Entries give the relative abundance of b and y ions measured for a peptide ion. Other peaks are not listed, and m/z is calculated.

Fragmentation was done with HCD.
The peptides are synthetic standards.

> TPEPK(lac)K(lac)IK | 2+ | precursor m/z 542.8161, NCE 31
• 147.113 <472> y1
• 199.108 <656> b2
• 260.197 <95> y2
• 328.150 <184> b3
• 330.718 <37> y4 2+
• 379.245 <388> y5 2+
• 413.221 <167> b6 2+
• 425.203 <30> b4
• 443.766 <43> y6 2+
• 460.313 <121> y3
• 492.292 <939> y7 2+
• 660.429 <97> y4
• 757.482 <1000> y5
• 825.435 <125> b6
• 886.524 <273> y6
• 938.519 <29> b7
• 983.577 <114> y7

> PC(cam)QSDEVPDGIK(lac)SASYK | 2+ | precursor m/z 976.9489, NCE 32
• 147.113 <933> y1
• 310.176 <322> y2
• 397.208 <798> y3
• 468.245 <54> y4
• 555.277 <1000> y5
• 755.393 <837> y6
• 1137.579 <236> y10
• 1236.647 <89> y11

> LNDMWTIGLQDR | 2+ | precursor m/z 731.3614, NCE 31
• 175.119 <1000> y1
• 228.134 <503> b2
• 290.146 <152> y2
• 343.161 <848> b3
• 474.202 <81> b4
• 531.289 <250> y4
• 588.310 <885> y5
• 660.281 <56> b5
• 701.394 <445> y6
• 761.329 <31> b6
• 802.442 <730> y7
• 874.413 <24> b7
• 988.521 <588> y8
• 1044.518 <11> b9
• 1119.562 <118> y9
• 1234.589 <272> y10

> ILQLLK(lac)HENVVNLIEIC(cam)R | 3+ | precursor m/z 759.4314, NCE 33
• 175.119 <1000> y1
• 227.175 <620> b2
• 355.234 <786> b3
• 468.318 <460> b4
• 581.335 <417> b9 2+
• 630.869 <465> b10 2+
• 1047.620 <224> b8
• 1161.663 <528> b9
• 1260.731 <470> b10

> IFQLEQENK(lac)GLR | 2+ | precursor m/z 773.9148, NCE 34
• 175.119 <596> y1
• 261.160 <323> b2
• 288.203 <84> y2
• 345.224 <251> y3
• 389.218 <470> b3
• 502.302 <62> b4
• 545.341 <143> y4
• 659.383 <324> y5
• 788.426 <346> y6
• 916.485 <687> y7
• 1045.527 <1000> y8
• 1158.611 <974> y9
• 1286.670 <312> y10
• 1433.738 <70> y11

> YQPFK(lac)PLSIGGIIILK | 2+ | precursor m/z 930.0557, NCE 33
• 147.113 <99> y1
• 260.197 <83> y2
• 292.129 <232> b2
• 373.281 <47> y3
• 486.365 <99> y4
• 656.471 <83> y6
• 662.434 <59> y12 2+
• 713.492 <163> y7
• 736.366 <79> b5
• 784.495 <71> y14 2+
• 913.608 <133> y9
• 1026.692 <56> y10
• 1123.745 <1000> y11
• 1323.861 <90> y12
• 1567.982 <184> y14